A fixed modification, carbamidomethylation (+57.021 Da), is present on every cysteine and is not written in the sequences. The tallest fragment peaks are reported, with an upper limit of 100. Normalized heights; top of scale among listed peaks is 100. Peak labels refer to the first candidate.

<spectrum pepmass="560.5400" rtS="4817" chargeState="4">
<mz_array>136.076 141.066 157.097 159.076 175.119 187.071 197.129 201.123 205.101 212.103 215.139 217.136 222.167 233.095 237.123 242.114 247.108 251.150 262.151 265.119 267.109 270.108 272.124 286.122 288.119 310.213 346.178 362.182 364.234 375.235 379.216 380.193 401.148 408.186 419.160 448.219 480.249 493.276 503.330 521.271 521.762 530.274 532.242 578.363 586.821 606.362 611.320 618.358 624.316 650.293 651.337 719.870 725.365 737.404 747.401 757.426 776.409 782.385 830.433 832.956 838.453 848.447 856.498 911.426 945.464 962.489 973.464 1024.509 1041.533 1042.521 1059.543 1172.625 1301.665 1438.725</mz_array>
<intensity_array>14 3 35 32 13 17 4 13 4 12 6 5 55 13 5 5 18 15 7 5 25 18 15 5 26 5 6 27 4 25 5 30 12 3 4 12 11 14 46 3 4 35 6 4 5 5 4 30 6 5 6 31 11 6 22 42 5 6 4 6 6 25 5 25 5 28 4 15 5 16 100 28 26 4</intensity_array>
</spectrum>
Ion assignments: b2+ = 157.097, DA-CO internal = 159.076, y1+ = 175.119, DA internal = 187.071, IS internal = 201.123, TM-CO internal = 205.101, PN internal = 212.103, TM internal = 233.095, LH internal = 251.150, y2+ = 262.151, HE internal = 267.109, DAT-H2O internal = 270.108, b3+ = 272.124, DAT internal = 288.119, TML internal = 346.178, LHE-H2O internal = 362.182, LLH internal = 364.234, y3+ = 375.235, LHE internal = 380.193, DATM internal = 419.160, y12+++ = 480.249, LLHE internal = 493.276, y4+ = 503.330, y9-H2O++ = 521.271, y9-NH3++ = 521.762, y9++ = 530.274, y10++ = 586.821, y5+ = 618.358, y11++ = 651.337, y12++ = 719.870, y6+ = 747.401, y13++ = 776.409, y7-H2O+ = 830.433, y14++ = 832.956, y7+ = 848.447, y8-NH3+ = 945.464, y8+ = 962.489, b19-NH3++ = 1024.509, y9-H2O+ = 1041.533, y9-NH3+ = 1042.521, y9+ = 1059.543, y10+ = 1172.625, y11+ = 1301.665, y12+ = 1438.725
Putative peptide: GVDATMLLHELPNTEDKISR (confident)
Elemental formula: C95H159N27O33S; Source protein: 4-hydroxy-3-methylbut-2-en-1-yl diphosphate synthase (ferredoxin), chloroplastic (KK1_038311, A0A151RCK5); Location: 535-554; Species: Cajanus cajan; Observed mass: 2238.131 Da; Residues whose order the peaks leave open: G1-V2, A4-M6

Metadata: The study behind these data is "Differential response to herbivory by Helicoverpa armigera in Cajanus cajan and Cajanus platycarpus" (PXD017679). Sample source (organism): Cajanus cajan. The sample: material: leaf. Digestion protease: trypsin. The measurements were made on Q Exactive HF.